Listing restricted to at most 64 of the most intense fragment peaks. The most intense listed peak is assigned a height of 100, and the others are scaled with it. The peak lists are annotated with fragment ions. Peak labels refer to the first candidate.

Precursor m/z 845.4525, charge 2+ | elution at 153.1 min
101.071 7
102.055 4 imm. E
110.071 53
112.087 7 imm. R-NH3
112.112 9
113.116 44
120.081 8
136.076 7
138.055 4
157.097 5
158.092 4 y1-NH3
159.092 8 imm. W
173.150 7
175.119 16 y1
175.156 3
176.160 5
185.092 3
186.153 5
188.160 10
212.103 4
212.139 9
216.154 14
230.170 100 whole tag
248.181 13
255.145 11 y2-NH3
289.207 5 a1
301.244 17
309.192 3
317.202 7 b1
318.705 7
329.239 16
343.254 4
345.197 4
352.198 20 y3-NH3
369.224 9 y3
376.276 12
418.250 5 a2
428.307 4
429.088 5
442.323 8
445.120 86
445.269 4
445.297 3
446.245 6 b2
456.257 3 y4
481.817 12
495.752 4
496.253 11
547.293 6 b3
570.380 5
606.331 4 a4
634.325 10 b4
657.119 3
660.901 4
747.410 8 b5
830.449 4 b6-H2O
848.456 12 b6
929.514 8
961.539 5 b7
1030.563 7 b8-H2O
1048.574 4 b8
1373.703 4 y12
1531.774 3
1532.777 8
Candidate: (+229.16)-SETSITLSWSPPR
Est. probability: 99%
Modifications: a TMT 6/10/11-plex tag on the N-terminus
Formula: C72[13C]4H121N18[15N]O24
Calculated mass: 1688.8936 Da
Mass error: -1.9 ppm
Bonds covered: 11 of 12
Protein: Receptor-type tyrosine-protein phosphatase S (PTPRS, Q13332)
Species: Homo sapiens
Order not fixed by the main ion series: none

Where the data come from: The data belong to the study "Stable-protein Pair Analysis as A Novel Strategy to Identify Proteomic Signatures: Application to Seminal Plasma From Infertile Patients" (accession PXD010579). Organism: Homo sapiens. Experimental condition: material: seminal plasma. Digestion enzyme: trypsin. Spectra from LTQ Orbitrap Velos, fragmentation method HCD.